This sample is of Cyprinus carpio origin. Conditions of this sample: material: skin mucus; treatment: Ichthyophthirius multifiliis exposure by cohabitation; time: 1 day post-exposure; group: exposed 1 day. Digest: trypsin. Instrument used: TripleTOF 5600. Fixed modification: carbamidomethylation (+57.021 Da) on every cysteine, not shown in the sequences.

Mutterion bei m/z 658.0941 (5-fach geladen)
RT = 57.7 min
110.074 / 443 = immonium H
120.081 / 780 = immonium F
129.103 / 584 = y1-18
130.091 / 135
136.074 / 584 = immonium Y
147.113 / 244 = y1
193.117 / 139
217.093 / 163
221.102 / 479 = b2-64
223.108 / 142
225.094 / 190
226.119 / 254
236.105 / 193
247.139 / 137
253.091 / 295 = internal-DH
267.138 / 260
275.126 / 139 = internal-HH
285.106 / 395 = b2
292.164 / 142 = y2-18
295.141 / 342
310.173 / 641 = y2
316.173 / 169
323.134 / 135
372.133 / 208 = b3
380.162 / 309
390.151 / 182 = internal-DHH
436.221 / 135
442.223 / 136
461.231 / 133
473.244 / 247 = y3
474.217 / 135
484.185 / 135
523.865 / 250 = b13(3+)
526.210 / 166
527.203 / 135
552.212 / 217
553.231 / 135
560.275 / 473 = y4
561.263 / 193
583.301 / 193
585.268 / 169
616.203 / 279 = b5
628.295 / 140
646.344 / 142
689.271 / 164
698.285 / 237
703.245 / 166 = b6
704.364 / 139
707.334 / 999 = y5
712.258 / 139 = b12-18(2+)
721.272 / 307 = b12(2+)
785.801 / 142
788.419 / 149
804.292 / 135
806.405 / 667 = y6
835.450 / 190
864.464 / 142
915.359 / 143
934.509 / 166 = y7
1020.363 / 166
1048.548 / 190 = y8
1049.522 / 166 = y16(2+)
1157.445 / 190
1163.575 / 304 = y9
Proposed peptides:
1. M[Oxidation]HSEDSPDHHDHQFFFLDNKVFSYYK (prob. 0.99)
Modifications: oxidation on M1 | Theoretical neutral mass: 3285.4250 Da | Error: +2.8 ppm | Share of listed intensity explained: 59% | Backbone bonds with an ion: 16 of 25 | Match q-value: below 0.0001 | Precursor neutral mass: 3285.434 Da | Stretches of unproven order: M1-H2, E4-D5, P7-H10, D11-H12, F14-L17